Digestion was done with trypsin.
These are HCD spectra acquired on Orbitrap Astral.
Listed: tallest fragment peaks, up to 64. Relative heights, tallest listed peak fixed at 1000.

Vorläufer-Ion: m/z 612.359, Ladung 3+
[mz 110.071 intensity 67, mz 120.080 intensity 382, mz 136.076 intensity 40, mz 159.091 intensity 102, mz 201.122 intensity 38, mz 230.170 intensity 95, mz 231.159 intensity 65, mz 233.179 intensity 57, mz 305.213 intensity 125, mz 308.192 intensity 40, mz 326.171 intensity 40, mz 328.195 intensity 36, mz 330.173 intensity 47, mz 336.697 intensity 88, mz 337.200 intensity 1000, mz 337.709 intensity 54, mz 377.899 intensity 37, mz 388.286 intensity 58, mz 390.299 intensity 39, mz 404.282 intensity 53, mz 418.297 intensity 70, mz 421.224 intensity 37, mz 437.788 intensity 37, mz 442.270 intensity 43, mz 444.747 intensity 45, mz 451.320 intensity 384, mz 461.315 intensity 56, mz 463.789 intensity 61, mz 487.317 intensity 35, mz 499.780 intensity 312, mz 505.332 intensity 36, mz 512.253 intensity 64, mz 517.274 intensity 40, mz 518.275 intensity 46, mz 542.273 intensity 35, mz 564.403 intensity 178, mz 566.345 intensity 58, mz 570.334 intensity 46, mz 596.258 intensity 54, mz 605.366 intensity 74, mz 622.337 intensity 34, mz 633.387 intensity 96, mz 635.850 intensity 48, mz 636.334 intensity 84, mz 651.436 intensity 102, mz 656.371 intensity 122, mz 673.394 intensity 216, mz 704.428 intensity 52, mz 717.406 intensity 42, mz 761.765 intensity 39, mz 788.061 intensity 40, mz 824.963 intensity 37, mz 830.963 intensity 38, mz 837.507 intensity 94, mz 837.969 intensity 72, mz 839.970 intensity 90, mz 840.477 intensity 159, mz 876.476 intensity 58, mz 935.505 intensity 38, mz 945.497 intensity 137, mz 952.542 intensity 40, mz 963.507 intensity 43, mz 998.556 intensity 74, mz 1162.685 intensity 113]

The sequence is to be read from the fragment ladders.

The precursor's neutral mass is 1834.055 Da, given m/z 612.359 and charge 3+.

y series, reading in from the C-terminus, initial value water plus a proton (19.018):
y1 451.320: +432.302 = K(+304.21)
y2 564.403: +113.083 = L/I
y3 651.436: +87.033 = S
y4 837.507: +186.071 = W
y5 952.542: +115.035 = D
y7 1162.685: +210.143 = maybe L/I + P; order not shown
Beyond the last y ion, up to the whole peptide (MH+): 672.38 = residues not identified by this step

Start at 1.007 (a proton) and follow the b series from the N-terminus:
b1 461.315: +460.308 = R with the terminal +304.21
b3 673.394: +212.079 = maybe D + P; order not shown
b ion 998.556: +325.162 = residues not identified by this step

What the steps support is [+304.2071]-R<gap 212.079><gap 210.143>DWSLK[+304.2071]; they leave the rest open. L is written for L/I.

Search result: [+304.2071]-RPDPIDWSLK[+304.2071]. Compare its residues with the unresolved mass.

212.079 Da is PD, whose residues add up to 212.080.
210.143 Da is PI, whose residues add up to 210.137.
Its calculated mass is 1834.060 Da, and the precursor gives 1834.055.

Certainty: very high
Ions assigned: 451.320 is y1 +K[+304.2071]; 564.403 is y2 +L; 651.436 is y3 +S; 837.507 is y4 +W; 952.542 is y5 +D; 1162.685 is y7 +PI; 461.315 is b1 +[+304.2071]-R; 231.159 is b1++; 673.394 is b3 +PD; 337.200 is b3++; 442.270 is b5++ +PI; 998.556 is b6 +D; 499.780 is b6++; 636.334 is b8++ +WS; 935.505 is y5-NH3; 656.371 is b3-NH3; 328.195 is b3-H2O++; 201.122 is int. SL; 326.171 is int. DPI; 512.253 is int. PIDW; 159.091 is imm. W; 305.213 is tag ion